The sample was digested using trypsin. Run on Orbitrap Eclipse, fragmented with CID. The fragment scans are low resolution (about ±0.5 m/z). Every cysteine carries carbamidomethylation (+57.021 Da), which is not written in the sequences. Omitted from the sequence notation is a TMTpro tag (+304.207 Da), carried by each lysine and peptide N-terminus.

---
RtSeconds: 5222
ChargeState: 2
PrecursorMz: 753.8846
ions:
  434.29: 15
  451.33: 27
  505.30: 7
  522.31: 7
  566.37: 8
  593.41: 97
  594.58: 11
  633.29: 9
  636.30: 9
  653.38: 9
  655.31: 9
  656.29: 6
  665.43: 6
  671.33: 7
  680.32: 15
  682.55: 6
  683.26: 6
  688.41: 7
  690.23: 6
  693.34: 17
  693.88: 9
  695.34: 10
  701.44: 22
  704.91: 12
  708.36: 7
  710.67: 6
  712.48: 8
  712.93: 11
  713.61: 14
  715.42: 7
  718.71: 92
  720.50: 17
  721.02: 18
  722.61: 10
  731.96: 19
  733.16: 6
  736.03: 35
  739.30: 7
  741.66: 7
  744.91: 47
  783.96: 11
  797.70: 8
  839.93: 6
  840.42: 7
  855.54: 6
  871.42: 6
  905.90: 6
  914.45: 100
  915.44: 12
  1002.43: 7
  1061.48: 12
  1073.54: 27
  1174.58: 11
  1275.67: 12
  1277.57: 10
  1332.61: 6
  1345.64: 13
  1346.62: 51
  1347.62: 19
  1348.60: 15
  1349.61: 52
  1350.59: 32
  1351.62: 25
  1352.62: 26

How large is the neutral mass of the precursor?
Computed: 1505.755 Da. Method: (m/z − 1.00728) × 2.

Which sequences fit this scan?
EAMYDFLTGR
Posterior probability: 99%

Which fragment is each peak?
{"593.41": "y5+", "708.36": "y6+", "871.42": "y7+", "1002.43": "y8+", "1073.54": "y9+", "434.29": "b1+", "505.30": "b2+", "636.30": "b3+", "914.45": "b5+", "1061.48": "b6+", "1174.58": "b7+", "1275.67": "b8+", "1332.61": "b9+", "744.91": "p-H2O++", "594.58": "y5+ iso1", "915.44": "b5+ iso1"}

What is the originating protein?
ABC transporter ATP-binding protein (J4032_36220, A0ABY3WX90), residues 83 to 92 (not unique: other genes encoding it, 1).

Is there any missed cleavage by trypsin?
No missed cleavages.